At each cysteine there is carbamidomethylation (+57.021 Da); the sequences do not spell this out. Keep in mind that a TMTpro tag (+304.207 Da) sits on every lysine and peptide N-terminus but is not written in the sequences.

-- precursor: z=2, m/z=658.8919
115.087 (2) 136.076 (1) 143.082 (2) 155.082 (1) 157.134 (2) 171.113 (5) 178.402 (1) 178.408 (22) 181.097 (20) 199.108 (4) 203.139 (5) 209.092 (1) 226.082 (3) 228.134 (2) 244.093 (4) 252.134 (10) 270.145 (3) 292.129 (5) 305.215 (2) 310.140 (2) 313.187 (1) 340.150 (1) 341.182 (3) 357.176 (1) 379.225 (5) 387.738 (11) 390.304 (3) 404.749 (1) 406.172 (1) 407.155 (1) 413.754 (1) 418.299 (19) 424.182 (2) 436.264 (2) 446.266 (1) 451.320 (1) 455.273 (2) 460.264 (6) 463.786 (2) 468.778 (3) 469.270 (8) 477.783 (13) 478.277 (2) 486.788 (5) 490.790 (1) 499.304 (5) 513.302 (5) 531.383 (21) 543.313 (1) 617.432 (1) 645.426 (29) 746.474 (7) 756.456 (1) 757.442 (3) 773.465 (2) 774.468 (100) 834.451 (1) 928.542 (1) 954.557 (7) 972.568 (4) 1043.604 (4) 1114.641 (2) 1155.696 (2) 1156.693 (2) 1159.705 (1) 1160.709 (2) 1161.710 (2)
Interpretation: IINEPTAAAI, firm, 99%
Formula: C53[13C]7H102N12[15N]2O18 | Theoretical neutral mass: 1315.7672 Da | Error: +1.5 ppm | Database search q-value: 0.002 | Neutral mass: 1315.769 Da | Stretches of unproven order: P5-T6, A9-I10
Peak annotations:
115.087 int(AA-CO)
143.082 int(AA)
171.113 int(PT-CO)
181.097 int(PT-H2O)
199.108 int(PT)
203.139 y2
226.082 int(NE-H2O)
228.134 int(IN)
244.093 int(NE)
252.134 int(PTA-H2O)
270.145 int(PTA)
305.215 intact tag
341.182 int(PTAA)
357.176 int(INE)
390.304 a1
418.299 b1
531.383 b2
543.313 y6
617.432 a3
645.426 b3
746.474 a4
756.456 b4-H2O
757.442 b4-NH3
774.468 b4
954.557 b6-H2O
972.568 b6
1043.604 b7
1114.641 b8

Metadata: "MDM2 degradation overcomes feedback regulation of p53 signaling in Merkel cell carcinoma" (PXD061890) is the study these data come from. The specimen is from Homo sapiens. Proteins were subjected to digestion with trypsin. Fragmentation by HCD; spectra measured on Orbitrap Fusion Lumos.